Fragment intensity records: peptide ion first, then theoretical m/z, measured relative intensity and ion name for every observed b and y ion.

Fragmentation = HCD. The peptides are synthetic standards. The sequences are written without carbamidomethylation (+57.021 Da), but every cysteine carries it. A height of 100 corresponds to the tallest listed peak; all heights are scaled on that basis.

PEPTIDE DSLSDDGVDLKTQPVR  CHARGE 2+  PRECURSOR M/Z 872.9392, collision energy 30
[956.552]=100 "y8"
[841.525]=89 "y7"
[715.368]=86 "y13++"
[600.346]=71 "y5"
[815.426]=70 "y15++"
[371.240]=67 "y3"
[1112.642]=67 "y10"
[614.338]=56 "y11++"
[556.825]=55 "y10++"
[1429.728]=50 "y13"
[728.441]=48 "y6"
[771.910]=48 "y14++"
[1342.696]=37 "y12"
[1227.669]=36 "y11"
[671.852]=30 "y12++"
[499.299]=25 "y4"
[175.119]=22 "y1"
[316.150]=20 "b3"
[1055.621]=19 "y9"
[203.066]=18 "b2"
[904.353]=18 "b9"
[403.182]=17 "b4"
[1374.638]=16 "b13"
[633.236]=14 "b6"
[690.258]=12 "b7"
[789.326]=12 "b8"
[1246.580]=8 "b12"
[518.209]=7 "b5"
[1017.437]=7 "b10"
[478.780]=6 "y8++"
[1570.760]=6 "b15"
[1145.532]=2 "b11"
[1542.812]=2 "y14"

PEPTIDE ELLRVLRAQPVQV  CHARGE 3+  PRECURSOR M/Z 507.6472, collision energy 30
[638.398]=100 "b11++"
[540.338]=78 "b9++"
[702.428]=63 "b12++"
[118.086]=15 "y1"
[246.145]=5 "y2"
[588.864]=5 "b10++"
[476.309]=3 "b8++"

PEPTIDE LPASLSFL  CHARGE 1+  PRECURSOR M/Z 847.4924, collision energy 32
[369.213]=100 "b4"
[734.408]=36 "y7"
[211.144]=31 "b2"
[282.181]=29 "b3"
[482.297]=28 "b5"
[569.329]=25 "b6"
[716.398]=16 "b7"
[279.170]=15 "y2"
[566.318]=8 "y5"
[366.202]=7 "y3"
[479.286]=2 "y4"

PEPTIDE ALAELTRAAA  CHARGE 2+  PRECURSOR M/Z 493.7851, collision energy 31
[802.442]=100 "y8"
[185.128]=58 "b2"
[602.362]=47 "y6"
[731.405]=41 "y7"
[489.278]=31 "y5"
[256.166]=15 "b3"
[385.208]=11 "b4"
[388.230]=6 "y4"
[378.224]=5 "b7++"
[826.478]=4 "b8"
[161.092]=3 "y2"
[413.743]=3 "b8++"
[755.441]=3 "b7"
[897.515]=2 "b9"
[915.526]=2 "y9"
[301.685]=1 "y6++"
[401.725]=1 "y8++"
[599.340]=1 "b6"

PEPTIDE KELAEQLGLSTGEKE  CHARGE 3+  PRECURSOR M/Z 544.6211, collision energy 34
[650.299]=100 "y6"
[699.367]=88 "b6"
[276.155]=71 "y2"
[820.405]=63 "y8"
[462.219]=56 "y4"
[571.309]=51 "b5"
[563.267]=49 "y5"
[869.473]=41 "b8"
[148.060]=40 "y1"
[258.145]=23 "b2"
[371.229]=22 "b3"
[763.383]=22 "y7"
[350.187]=21 "b6++"
[405.198]=11 "y3"
[933.489]=11 "y9"
[286.158]=10 "b5++"
[812.451]=10 "b7"
[282.137]=8 "y5++"
[406.729]=7 "b7++"
[325.653]=5 "y6++"
[435.240]=5 "b8++"
[982.557]=5 "b9"
[467.248]=4 "y9++"
[535.298]=4 "b10++"
[382.195]=3 "y7++"

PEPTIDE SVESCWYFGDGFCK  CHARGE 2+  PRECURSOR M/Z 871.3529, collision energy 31
[830.350]=100 "y7"
[993.413]=95 "y8"
[683.282]=86 "y6"
[187.108]=65 "b2"
[511.233]=65 "y4"
[1179.493]=54 "y9"
[307.143]=49 "y2"
[1426.555]=32 "y11"
[316.150]=27 "b3"
[1339.523]=24 "y10"
[626.260]=19 "y5"
[1555.598]=14 "y12"
[454.212]=10 "y3"
[403.182]=9 "b4"
[147.113]=7 "y1"
[563.213]=6 "b5"
[497.210]=2 "y8++"
[670.265]=2 "y10++"

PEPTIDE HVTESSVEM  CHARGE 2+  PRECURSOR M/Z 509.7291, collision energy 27
[150.058]=100 "y1"
[740.357]=84 "b7"
[869.400]=69 "b8"
[641.289]=56 "b6"
[279.101]=19 "y2"
[237.135]=15 "b2"
[554.257]=11 "b5"
[467.225]=8 "b4"

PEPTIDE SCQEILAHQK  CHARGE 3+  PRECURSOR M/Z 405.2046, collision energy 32
[483.267]=100 "y4"
[596.352]=73 "y5"
[412.230]=66 "y3"
[505.171]=43 "b4"
[248.070]=41 "b2"
[275.171]=39 "y2"
[709.436]=22 "y6"
[376.129]=20 "b3"
[298.679]=18 "y5++"
[147.113]=14 "y1"
[838.478]=11 "y7"
[242.137]=10 "y4++"
[206.619]=9 "y3++"
[355.221]=9 "y6++"
[618.255]=6 "b5"
[563.787]=3 "y9++"
[419.743]=2 "y7++"